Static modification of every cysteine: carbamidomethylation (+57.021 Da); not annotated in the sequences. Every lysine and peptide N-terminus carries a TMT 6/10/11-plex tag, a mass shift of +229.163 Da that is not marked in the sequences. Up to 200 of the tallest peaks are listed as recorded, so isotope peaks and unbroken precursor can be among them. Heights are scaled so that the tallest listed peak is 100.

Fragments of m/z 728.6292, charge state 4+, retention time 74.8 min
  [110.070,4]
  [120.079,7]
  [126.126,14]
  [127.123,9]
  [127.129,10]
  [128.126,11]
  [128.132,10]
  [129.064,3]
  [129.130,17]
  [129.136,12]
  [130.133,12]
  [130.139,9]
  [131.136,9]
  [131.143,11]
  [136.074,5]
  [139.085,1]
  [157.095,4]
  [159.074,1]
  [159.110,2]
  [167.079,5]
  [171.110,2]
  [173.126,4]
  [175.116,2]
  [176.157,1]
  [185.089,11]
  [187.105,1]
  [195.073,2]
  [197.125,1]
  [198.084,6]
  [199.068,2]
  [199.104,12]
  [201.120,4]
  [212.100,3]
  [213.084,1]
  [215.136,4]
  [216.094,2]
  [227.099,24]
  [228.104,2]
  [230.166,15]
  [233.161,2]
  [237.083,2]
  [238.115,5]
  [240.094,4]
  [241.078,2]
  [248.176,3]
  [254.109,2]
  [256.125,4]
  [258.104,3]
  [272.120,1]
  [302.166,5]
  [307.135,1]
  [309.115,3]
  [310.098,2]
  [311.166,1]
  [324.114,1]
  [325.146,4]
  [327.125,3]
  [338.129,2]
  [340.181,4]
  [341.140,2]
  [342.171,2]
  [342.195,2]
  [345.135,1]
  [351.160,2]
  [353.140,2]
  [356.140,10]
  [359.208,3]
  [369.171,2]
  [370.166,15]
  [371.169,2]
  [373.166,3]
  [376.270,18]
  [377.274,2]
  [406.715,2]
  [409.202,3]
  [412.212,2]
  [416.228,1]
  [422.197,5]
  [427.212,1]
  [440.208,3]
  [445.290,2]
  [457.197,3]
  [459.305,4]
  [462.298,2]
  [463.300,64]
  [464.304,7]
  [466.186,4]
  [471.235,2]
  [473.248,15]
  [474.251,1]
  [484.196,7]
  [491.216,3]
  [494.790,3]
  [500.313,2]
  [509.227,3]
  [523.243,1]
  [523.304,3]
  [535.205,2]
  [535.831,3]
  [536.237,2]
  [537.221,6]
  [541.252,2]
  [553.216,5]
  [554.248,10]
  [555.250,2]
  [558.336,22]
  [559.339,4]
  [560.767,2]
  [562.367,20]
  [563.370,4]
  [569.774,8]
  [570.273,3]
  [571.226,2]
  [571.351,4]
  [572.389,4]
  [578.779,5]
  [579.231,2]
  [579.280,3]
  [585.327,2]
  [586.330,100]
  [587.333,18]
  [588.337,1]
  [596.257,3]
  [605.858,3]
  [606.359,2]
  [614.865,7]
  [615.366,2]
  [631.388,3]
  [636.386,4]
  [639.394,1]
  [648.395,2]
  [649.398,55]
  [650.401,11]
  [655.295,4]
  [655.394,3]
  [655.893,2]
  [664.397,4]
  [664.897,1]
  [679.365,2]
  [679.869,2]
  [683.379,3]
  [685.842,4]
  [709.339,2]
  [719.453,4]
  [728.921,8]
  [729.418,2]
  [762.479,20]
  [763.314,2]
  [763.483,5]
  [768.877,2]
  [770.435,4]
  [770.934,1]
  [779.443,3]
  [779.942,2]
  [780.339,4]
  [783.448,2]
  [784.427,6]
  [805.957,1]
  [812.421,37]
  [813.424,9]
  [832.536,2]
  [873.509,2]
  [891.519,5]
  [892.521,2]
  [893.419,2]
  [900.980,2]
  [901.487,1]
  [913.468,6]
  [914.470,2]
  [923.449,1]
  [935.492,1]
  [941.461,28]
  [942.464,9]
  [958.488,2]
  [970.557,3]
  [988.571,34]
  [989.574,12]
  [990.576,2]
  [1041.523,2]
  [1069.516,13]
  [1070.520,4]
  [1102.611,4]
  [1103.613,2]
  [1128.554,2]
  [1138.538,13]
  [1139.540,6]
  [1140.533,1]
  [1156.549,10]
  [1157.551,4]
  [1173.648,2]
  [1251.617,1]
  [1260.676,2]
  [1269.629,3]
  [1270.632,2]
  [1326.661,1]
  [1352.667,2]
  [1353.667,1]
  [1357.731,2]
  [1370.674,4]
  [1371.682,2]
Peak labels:
mz,ion
376.270,y1
463.300,y2
562.367,y3
649.398,y4
762.479,y5
891.519,y6
988.571,y7
494.790,y7^2+
1102.611,y8
1173.648,y9
1260.676,y10
1357.731,y11
679.365,y11^2+
359.208,b1
416.228,b2
473.248,b3
586.330,b4
683.379,b5
812.421,b6
941.461,b7
1069.516,b8
1156.549,b9
1269.629,b10
1370.674,b11
445.290,y2-18
631.388,y4-18
873.509,y6-18
970.557,y7-18
913.468,y16-17^2+
1041.523,y18-18^2+
923.449,b7-18
1138.538,b9-18
1251.617,b10-18
1352.667,b11-18
558.336,a4
784.427,a6
1128.554,a9
157.095,internal-PS-28
159.074,internal-SA
159.110,internal-SV-28
167.079,internal-PS-18
171.110,internal-GL
173.126,internal-SL-28
185.089,internal-PS
187.105,internal-SV
197.125,internal-LT-18
198.084,internal-QS-18
199.104,internal-TP
201.120,internal-SL
212.100,internal-NP
215.136,internal-LT
216.094,internal-QS
227.099,internal-PE
238.115,internal-PSA-18
240.094,internal-EQ-18
254.109,internal-SPS-18
256.125,internal-PSA
258.104,internal-EQ
272.120,internal-SPS
302.166,internal-SLT
327.125,internal-EQS-18
338.129,internal-PEE-18
340.181,internal-LPE
341.140,internal-NPE
345.135,internal-EQS
356.140,internal-PEE
369.171,internal-PSPS
370.166,internal-PSAN
427.212,internal-PEIS
440.208,internal-PSPSA
484.196,internal-PEEQ
554.248,internal-PSPSAN
571.226,internal-PEEQS
596.257,internal-PSANPE
230.166,cleaved tag
126.126,reporter
127.123,reporter
127.129,reporter
128.126,reporter
128.132,reporter
129.130,reporter
129.136,reporter
130.133,reporter
130.139,reporter
131.136,reporter
131.143,reporter
228.104,internal-PE iso1
371.169,internal-PSAN iso1
377.274,y1 iso1
464.304,y2 iso1
474.251,b3 iso1
555.250,internal-PSPSAN iso1
559.339,a4 iso1
563.370,y3 iso1
587.333,b4 iso1
588.337,b4 iso2
650.401,y4 iso1
679.869,y11^2+ iso1
763.483,y5 iso1
813.424,b6 iso1
892.521,y6 iso1
942.464,b7 iso1
989.574,y7 iso1
990.576,y7 iso2
1070.520,b8 iso1
1103.613,y8 iso1
1139.540,b9-18 iso1
1140.533,b9-18 iso2
1157.551,b9 iso1
1270.632,b10 iso1
1353.667,b11-18 iso1
1371.682,b11 iso1
Candidates, best first:
- EGGLPEEQSLTPSPSANPEISVSK (secure, 99%)
Modified residues: only the fixed ones
Theoretical neutral mass: 2910.5228 Da
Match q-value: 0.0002
Source protein: LIM and calponin homology domains-containing protein 1 (Limch1, Q3UH68)
Location: 889-912
Species: Mus musculus

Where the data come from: Taxon: Mus musculus. Proteins were cut into peptides with trypsin. The instrument in this experiment was Orbitrap Exploris 240; ions were fragmented by HCD.